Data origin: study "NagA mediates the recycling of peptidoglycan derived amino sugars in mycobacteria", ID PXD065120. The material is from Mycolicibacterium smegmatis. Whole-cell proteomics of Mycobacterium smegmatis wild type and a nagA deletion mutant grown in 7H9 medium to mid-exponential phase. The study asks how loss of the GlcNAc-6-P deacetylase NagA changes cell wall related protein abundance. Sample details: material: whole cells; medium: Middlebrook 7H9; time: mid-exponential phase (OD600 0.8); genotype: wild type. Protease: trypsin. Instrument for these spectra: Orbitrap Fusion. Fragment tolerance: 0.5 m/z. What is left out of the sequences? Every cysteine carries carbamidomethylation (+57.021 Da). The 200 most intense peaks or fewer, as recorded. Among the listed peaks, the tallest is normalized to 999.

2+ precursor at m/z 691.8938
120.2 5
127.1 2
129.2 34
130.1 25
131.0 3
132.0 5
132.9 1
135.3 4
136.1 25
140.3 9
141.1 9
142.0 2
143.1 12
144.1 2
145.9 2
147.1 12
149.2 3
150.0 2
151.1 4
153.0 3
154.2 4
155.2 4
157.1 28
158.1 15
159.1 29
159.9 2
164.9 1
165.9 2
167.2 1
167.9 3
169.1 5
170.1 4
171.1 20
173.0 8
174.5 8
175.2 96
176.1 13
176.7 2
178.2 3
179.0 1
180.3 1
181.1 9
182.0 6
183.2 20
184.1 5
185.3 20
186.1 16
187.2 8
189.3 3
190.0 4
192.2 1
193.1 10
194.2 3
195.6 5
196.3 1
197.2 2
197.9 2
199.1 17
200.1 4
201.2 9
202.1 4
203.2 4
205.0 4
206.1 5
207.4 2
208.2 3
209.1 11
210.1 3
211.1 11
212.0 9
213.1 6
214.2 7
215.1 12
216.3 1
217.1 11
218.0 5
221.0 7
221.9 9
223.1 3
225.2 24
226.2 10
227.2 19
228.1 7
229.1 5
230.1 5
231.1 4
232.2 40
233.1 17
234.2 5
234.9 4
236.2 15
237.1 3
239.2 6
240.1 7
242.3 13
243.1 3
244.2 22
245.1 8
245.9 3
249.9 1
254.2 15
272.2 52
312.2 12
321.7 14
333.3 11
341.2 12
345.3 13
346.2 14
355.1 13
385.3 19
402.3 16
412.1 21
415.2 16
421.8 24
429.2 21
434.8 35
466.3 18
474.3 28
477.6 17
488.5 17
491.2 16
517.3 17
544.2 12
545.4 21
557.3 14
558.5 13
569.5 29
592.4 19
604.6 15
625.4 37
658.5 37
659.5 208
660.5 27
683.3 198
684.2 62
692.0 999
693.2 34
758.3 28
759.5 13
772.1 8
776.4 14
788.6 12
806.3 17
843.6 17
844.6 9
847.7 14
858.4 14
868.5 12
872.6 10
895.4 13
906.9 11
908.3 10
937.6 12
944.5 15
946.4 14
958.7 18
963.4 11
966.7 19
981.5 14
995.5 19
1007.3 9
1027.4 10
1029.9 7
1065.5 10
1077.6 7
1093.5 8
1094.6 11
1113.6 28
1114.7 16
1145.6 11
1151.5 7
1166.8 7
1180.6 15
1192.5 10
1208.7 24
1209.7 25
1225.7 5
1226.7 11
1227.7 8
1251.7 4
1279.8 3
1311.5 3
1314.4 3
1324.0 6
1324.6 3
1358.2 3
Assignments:
  175.2 y1
  402.3 y3
  758.3 y6
  966.7 y8
  1113.6 y9
  1226.7 y10
  625.4 b5
  868.5 b7
  434.8 b7++
  981.5 b8
  1094.6 b9
  1208.7 b10
  157.1 y1-H2O
  272.2 y2-NH3
  1209.7 y10-NH3
  1077.6 b9-NH3
  129.2 a1
  242.3 a2
  683.3 precursor-H2O++
  159.1 imm(W)
  759.5 y6 isotope
  1114.7 y9 isotope
  1227.7 y10 isotope
Matches:
#1 RIFAHGWLLNR	very strong, 99%
Calculated monoisotopic mass: 1381.7731 Da
Share of listed intensity explained: 21%
Neutral mass: 1381.773 Da